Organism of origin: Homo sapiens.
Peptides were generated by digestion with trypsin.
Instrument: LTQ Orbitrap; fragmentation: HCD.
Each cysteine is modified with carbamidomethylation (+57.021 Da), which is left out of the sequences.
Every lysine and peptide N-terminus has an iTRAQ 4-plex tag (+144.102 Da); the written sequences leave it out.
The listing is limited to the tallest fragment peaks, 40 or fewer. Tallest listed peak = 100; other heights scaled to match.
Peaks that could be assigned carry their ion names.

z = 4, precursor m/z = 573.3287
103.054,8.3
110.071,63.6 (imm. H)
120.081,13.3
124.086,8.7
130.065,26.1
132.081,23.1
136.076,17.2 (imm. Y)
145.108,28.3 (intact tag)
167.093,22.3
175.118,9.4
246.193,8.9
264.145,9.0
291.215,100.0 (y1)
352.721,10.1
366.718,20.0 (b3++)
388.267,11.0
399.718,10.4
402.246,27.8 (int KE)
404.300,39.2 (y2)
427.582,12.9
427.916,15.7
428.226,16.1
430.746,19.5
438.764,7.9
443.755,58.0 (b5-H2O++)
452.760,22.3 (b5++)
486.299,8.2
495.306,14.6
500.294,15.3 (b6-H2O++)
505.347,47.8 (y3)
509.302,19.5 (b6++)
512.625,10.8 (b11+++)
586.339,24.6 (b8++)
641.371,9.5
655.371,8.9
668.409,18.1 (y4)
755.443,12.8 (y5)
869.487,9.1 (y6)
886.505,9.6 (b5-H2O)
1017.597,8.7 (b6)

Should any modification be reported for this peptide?
No reportable modification.

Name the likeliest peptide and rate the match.
WKEATIPGHLNSYTIK - 99%

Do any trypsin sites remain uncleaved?
Missed after K2; count 1.

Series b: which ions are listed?
b3, b5, b6, b8 and b11.

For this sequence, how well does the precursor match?
Since the calculated m/z is 573.3284, the error works out to +0.4 ppm.

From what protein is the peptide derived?
Fibronectin (FN1, P02751), residues 654 to 669.